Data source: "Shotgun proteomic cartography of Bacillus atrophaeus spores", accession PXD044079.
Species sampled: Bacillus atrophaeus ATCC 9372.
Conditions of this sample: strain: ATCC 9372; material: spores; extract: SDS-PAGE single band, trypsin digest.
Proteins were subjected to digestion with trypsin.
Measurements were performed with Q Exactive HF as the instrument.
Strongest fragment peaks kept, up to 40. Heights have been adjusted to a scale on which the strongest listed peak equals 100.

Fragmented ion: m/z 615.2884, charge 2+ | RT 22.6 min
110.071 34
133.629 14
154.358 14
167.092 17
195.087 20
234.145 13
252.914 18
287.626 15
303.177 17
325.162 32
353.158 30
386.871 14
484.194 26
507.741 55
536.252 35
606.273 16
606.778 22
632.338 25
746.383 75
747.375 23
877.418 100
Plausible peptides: {"SAGHMNSLEAGR": "99%"}
Formula: C48H80N18O18S
Calculated monoisotopic mass: 1228.5619 Da
Precursor mass error: +0.3 ppm
Share of listed intensity explained: 82%
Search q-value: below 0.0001
Species: Bacillus atrophaeus
Order not shown by the fragments: S1-A2, S7-E9, A10-R12
Marked peaks:
110.071 34 H immonium
133.629 14 ?
154.358 14 ?
167.092 17 internal GH-CO
195.087 20 internal GH
234.145 13 ?
252.914 18 ?
287.626 15 ?
303.177 17 y3
325.162 32 a4
353.158 30 b4
386.871 14 ?
484.194 26 b5
507.741 55 y9^2
536.252 35 y10^2
606.273 16 p-H2O^2
606.778 22 p-NH3^2
632.338 25 y6
746.383 75 y7
747.375 23 ?
877.418 100 y8